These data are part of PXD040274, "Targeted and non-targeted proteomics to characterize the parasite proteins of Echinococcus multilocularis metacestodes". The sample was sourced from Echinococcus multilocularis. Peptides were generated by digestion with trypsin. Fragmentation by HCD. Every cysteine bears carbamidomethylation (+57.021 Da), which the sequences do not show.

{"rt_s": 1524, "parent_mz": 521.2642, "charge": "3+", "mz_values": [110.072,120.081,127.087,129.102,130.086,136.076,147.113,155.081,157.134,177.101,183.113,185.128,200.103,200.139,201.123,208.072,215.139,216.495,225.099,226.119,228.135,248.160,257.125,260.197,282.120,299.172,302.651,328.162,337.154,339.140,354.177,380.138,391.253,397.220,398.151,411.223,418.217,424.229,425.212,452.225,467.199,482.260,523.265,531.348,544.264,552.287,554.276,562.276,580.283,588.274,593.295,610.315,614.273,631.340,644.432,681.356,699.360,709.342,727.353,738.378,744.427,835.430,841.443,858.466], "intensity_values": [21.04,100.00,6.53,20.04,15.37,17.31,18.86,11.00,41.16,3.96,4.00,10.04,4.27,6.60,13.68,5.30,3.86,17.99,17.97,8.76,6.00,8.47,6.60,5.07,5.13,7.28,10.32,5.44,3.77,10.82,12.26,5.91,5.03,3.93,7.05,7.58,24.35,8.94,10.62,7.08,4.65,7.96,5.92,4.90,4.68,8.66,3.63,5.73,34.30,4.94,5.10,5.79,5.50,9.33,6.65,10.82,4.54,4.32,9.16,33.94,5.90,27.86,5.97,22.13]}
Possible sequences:
- SHGGIAGFPGAQAYTK (prob. 99%)
Modified residues: none
Explained intensity: 77%
Backbone bonds with an ion: 14 of 15
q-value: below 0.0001
Species: Echinococcus multilocularis
Observed mass: 1560.771 Da
Assigned peaks:
  110.072 Imm-H
  120.081 Imm-F
  127.087 int PG-28
  129.102 y1-18
  130.086 y1-17
  136.076 Imm-Y
  147.113 y1
  155.081 int PG
  157.134 int IA-28
  185.128 int IA
  200.103 int AQ
  225.099 b2
  226.119 int PGA
  228.135 int GGI
  248.160 y2
  257.125 int GAQ
  282.120 b3
  299.172 int GGIA
  328.162 int GAQA
  339.140 b4
  354.177 int PGAQ
  411.223 y3
  418.217 y8^2
  424.229 a5
  425.212 int PGAQA
  452.225 b5
  482.260 y4
  523.265 b6
  552.287 a7
  562.276 b7-18
  580.283 b7
  588.274 int PGAQAY
  593.295 y5-17
  610.315 y5
  681.356 y6
  699.360 a8
  709.342 b8-18
  727.353 b8
  738.378 y7
  835.430 y8